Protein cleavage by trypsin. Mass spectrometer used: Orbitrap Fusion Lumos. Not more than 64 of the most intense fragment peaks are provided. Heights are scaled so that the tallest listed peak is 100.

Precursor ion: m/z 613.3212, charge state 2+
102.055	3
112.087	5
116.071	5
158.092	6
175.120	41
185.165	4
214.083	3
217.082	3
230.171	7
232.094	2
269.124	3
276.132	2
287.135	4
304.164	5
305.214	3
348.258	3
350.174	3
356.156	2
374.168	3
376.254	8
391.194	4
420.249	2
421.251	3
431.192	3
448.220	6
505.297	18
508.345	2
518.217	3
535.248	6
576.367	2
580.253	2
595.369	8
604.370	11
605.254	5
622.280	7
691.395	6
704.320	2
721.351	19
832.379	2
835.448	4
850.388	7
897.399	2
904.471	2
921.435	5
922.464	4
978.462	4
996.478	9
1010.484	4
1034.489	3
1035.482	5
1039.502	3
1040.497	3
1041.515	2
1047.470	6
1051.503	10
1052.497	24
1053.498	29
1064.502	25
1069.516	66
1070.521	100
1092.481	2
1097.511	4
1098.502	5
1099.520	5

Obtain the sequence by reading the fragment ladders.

The 2+ precursor ion, m/z 613.3212, has neutral mass 1224.628 Da.

The y ions, taken from the C-terminus, build up from water plus a proton (19.018):
y1 175.120: +156.102 = R
y2 304.164: +129.044 = E
y3 391.194: +87.030 = S
y4 448.220: +57.026 = G
y5 535.248: +87.028 = S
y6 622.280: +87.032 = S
y7 721.351: +99.071 = V
y8 850.388: +129.037 = E
Last y ion to whole peptide (MH+): 375.25 = A with the terminal +304.21

b ladder (N-terminus first), start = proton (1.007):
b1 376.254: +375.247 = A with the terminal +304.21
b2 505.297: +129.043 = E
b3 604.370: +99.073 = V
b4 691.395: +87.025 = S
b6 835.448: +144.053 = possibly G + S (order not shown)
b7 922.464: +87.016 = S
b8 1051.503: +129.039 = E
Delta mass, final b ion to full peptide (MH+ minus water): 156.12 = R

Matched peptide: [TMTpro]-AEVSSGSER. Calculated mass: 1224.627 Da.

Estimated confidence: high
Ions assigned: 175.120 y1, 304.164 y2, 391.194 y3, 448.220 y4, 535.248 y5, 622.280 y6, 721.351 y7, 850.388 y8, 376.254 b1, 505.297 b2, 604.370 b3, 691.395 b4, 835.448 b6, 922.464 b7, 1051.503 b8, 158.092 y1-NH3, 287.135 y2-NH3, 374.168 y3-NH3, 431.192 y4-NH3, 518.217 y5-NH3, 605.254 y6-NH3, 704.320 y7-NH3, 832.379 y8-H2O, 904.471 b7-H2O, 348.258 a1, 576.367 a3, 214.083 int. SSG-H2O, 232.094 int. SSG, 102.055 E immonium, 112.087 R-NH3 immonium, 305.214 tag ion